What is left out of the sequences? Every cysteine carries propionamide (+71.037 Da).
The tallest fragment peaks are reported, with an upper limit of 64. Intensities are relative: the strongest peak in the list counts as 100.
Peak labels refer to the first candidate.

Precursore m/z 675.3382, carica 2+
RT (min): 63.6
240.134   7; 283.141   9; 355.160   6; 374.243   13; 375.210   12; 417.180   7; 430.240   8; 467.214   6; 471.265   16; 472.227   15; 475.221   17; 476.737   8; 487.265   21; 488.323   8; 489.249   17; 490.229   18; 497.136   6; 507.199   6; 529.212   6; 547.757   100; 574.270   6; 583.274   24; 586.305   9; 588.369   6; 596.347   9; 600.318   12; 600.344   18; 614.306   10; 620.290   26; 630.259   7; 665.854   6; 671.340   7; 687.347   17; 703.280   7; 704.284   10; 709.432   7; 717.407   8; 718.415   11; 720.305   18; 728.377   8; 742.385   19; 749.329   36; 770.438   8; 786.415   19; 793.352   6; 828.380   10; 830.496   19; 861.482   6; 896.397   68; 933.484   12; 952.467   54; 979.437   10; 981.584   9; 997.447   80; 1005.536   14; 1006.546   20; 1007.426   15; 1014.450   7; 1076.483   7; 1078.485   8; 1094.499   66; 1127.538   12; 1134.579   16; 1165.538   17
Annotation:
375.21 y3
489.25 y4
620.29 y5
749.33 y6
896.40 y7
997.45 y8
1094.50 y9
547.76 y9++
1165.54 y10
583.27 y10++
472.23 y4-NH3
979.44 y8-H2O
490.23 y8-H2O++
1076.48 y9-H2O
574.27 y10-H2O++
475.22 internal PTFE
720.31 internal PTFEMN
Matches:
  ALAPTFEMNPMK - very high
Mods: none | Molecular formula: C60H96N14O17S2 | Precursor error: +7.3 ppm | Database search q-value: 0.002 | Precursor neutral mass: 1348.662 Da | Peptide ends: one end was not made by the enzyme | Order not fixed by the main ion series: A1-L2, P10-K12

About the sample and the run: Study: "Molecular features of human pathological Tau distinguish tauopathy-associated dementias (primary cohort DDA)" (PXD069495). organism=Homo sapiens. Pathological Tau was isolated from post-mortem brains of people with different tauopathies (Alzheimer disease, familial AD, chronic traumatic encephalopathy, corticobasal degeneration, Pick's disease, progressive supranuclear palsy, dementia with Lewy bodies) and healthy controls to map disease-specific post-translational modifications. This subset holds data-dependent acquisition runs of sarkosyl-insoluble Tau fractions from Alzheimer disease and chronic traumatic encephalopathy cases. Sample details: material: cerebral cortex; clinical group: Alzheimer disease; extract: sarkosyl-insoluble fraction. Protease for the digest: trypsin. Data were collected on timsTOF Pro.